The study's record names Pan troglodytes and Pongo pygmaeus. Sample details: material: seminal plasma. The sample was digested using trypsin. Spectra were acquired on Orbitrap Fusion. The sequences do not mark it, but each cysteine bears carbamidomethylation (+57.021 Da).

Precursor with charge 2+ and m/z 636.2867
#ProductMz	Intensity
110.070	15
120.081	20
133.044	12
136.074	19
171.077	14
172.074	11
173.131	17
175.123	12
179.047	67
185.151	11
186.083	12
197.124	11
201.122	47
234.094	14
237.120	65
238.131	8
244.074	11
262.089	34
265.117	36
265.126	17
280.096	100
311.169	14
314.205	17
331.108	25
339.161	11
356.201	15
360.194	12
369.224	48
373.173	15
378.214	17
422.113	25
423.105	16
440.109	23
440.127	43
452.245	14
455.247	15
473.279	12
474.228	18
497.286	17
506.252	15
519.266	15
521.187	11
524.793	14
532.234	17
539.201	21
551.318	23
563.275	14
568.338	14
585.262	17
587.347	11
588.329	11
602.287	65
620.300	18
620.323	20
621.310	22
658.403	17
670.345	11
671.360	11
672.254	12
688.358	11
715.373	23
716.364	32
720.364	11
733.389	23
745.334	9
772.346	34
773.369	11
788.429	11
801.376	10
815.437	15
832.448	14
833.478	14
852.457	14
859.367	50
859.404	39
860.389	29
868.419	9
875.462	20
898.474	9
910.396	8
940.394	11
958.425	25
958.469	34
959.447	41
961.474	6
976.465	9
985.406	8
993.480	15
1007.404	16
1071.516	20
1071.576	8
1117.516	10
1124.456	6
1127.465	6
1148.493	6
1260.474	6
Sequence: TYLGNALVCTC - 0.99
PTMs: only the fixed ones
Molecular formula: C53H86N14O18S2
Calculated mass: 1270.5686 Da
Mass error: -7.7 ppm
Intensity explained: 34%
Cleavages seen: 6 of 10
Observed mass: 1270.559 Da
Annotation: 280.10 y2, 179.05 y1, 602.29 b6-H2O, 237.12 a2, 440.13 y3, 265.12 b2, 262.09 y2-H2O, 716.36 b7-NH3, 422.11 y3-H2O, 715.37 b7-H2O, 733.39 b7, 539.20 y4, 136.07 Imm-Y, 620.30 b6, 532.23 b5-NH3, 815.44 b8-NH3, 832.45 b8, 133.04 Imm-C(cam), 360.19 b3-H2O, 521.19 y4-H2O